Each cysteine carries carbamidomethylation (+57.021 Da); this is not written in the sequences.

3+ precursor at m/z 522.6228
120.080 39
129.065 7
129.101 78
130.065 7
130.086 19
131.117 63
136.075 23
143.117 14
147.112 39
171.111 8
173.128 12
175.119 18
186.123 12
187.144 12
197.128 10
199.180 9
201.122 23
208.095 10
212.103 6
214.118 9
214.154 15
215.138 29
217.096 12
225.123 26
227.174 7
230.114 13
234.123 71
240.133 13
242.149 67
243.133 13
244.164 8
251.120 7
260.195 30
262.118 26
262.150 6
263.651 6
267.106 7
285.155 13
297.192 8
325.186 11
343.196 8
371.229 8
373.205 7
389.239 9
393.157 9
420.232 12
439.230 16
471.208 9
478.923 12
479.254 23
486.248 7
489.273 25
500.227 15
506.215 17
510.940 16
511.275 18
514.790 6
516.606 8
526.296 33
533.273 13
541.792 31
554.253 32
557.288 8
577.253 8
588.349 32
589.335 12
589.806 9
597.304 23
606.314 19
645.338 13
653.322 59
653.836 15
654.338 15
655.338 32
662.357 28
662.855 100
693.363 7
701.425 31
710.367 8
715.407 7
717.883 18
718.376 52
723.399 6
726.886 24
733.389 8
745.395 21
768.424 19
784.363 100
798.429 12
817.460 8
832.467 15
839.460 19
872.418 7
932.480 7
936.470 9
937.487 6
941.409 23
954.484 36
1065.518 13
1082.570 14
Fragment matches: y1 +K (147.11); y2 +L (260.20); y3 +E (389.24); y4 +H (526.30); y4(2+) (263.65); y5 +E (655.34); y6 +L (768.42); y7 +A (839.46); y7(2+) (420.23); y8 +D (954.48); y9 +K (1082.57); y9(2+) (541.79); y10(2+) +E (606.31); y11(2+) +L (662.86); y12(2+) +Q (726.89); b2 +LQ (242.15); b7 (798.43); b11(2+) (653.84); b12(2+) +L (710.37); y1-18 (129.10); y1-17 (130.09); y3-18 (371.23); y8-18 (936.47); y10-18(2+) (597.30); y11-17(2+) (654.34); y12-18(2+) (717.88); y12-17(2+) (718.38); b2-17 (225.12); a2 (214.15)
Candidate sequences:
1) LQLEKDALEHELK: 99%
Mods: none
Molecular formula: C69H116N18O23
Theoretical neutral mass: 1564.8461 Da
Error: +0.3 ppm
From protein: Spindle-defective protein 5 (spd-5, P91349)
Residues: 1013-1025
Stretches of unproven order: none

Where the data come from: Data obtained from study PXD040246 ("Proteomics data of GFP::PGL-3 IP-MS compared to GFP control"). Sample source (organism): Caenorhabditis elegans. The sample: material: embryos; treatment: heat stress (26 °C); extract: GFP-Trap immunoprecipitation. Proteins were proteolysed with trypsin. Instrument: Orbitrap Exploris 480, HCD.